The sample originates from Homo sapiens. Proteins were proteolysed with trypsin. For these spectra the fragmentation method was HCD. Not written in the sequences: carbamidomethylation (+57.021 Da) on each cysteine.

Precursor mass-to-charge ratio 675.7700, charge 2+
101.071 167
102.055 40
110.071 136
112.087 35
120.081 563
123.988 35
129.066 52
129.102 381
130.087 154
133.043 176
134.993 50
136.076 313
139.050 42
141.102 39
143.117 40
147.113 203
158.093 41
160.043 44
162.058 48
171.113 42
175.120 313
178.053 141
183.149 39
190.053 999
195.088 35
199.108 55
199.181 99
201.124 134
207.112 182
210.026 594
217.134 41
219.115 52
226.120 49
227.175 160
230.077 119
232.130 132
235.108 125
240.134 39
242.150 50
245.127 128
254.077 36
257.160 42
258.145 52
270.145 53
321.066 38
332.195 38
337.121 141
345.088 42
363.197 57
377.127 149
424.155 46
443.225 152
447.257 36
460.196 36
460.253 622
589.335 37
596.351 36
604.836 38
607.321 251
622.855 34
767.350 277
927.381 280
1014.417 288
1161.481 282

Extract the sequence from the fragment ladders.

The precursor is at m/z 675.7700, its charge is 2+, and its neutral mass is 1349.525 Da.

y ions: C-terminus first, starting mass water plus a proton (19.018):
y1 175.120: +156.102 = R
y3 363.197: +188.077 = a gap that fits G + M, or S + T (order open)
y4 460.253: +97.056 = P
y5 607.321: +147.068 = F
y6 767.350: +160.029 = C(+57.02)
y7 927.381: +160.031 = C(+57.02)
y8 1014.417: +87.036 = S
y9 1161.481: +147.064 = F
Mass difference, last y ion to MH+: 189.05 = M(+15.99) with the terminal +42.01

b fragments, read from the N-terminus, starting with one proton (1.007):
b1 190.053: +189.046 = M(+15.99) with the terminal +42.01
b2 337.121: +147.068 = F
b3 424.155: +87.034 = S

The steps fix [Acetyl]-M[Oxidation]FSCCFP[gap 188.077]R, where a mass stands for residues that they leave open.

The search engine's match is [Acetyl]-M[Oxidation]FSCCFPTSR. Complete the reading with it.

TS accounts for the 188.077 gap (calc. 188.080).
Its calculated mass is 1349.520 Da, and the precursor gives 1349.525.

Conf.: almost certain, 99%
Fragment ions: [(175.12, "y1"), (363.20, "y3"), (460.25, "y4"), (607.32, "y5"), (767.35, "y6"), (927.38, "y7"), (1014.42, "y8"), (1161.48, "y9"), (190.05, "b1"), (337.12, "b2"), (424.16, "b3"), (158.09, "y1-NH3"), (245.13, "y2-NH3"), (443.23, "y4-NH3"), (162.06, "a1"), (171.11, "int PT-CO"), (199.11, "int PT"), (207.11, "int FS-CO"), (235.11, "int FS"), (321.07, "int CC"), (112.09, "immonium R-NH3"), (120.08, "immonium F"), (133.04, "immonium C(cam)")]